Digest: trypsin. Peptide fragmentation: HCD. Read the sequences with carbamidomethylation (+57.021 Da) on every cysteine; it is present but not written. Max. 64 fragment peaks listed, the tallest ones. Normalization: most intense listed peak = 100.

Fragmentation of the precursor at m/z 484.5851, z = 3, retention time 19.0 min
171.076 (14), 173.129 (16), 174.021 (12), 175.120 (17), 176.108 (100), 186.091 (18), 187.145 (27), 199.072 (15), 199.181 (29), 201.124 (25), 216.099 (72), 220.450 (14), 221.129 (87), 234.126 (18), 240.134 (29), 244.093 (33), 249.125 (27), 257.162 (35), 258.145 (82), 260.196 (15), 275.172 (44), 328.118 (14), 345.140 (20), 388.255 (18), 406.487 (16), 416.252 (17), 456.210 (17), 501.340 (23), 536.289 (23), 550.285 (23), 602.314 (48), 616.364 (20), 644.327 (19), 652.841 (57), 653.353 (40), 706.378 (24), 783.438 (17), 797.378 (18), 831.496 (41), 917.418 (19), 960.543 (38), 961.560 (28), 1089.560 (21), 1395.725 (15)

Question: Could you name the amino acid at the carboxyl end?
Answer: K (lysine).

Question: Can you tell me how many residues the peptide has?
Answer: 12 residues long.

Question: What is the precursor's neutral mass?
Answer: Using (m/z − 1.00728) × 3, the mass is 1450.733 Da.

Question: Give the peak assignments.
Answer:
m/z 216.099: internal TN
m/z 221.129: a2
m/z 244.093: internal NE
m/z 249.125: b2
m/z 257.162: y2-H2O
m/z 258.145: y2-NH3
m/z 275.172: y2
m/z 345.140: internal TNE
m/z 388.255: y3
m/z 416.252: y7++
m/z 501.340: y4
m/z 536.289: y9-H2O++
m/z 602.314: y10++
m/z 616.364: y5
m/z 644.327: y11-NH3++
m/z 652.841: y11++
m/z 831.496: y7
m/z 960.543: y8

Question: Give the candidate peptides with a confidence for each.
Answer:
* FTNEESKDLIQK	99%

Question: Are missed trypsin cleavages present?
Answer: 1 missed, following K7.

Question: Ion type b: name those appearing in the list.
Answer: b2.

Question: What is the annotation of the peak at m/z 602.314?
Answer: The peak at m/z 602.314 is the ion y10++, which here means the last 10 residues (NEESKDLIQK), charge 2+.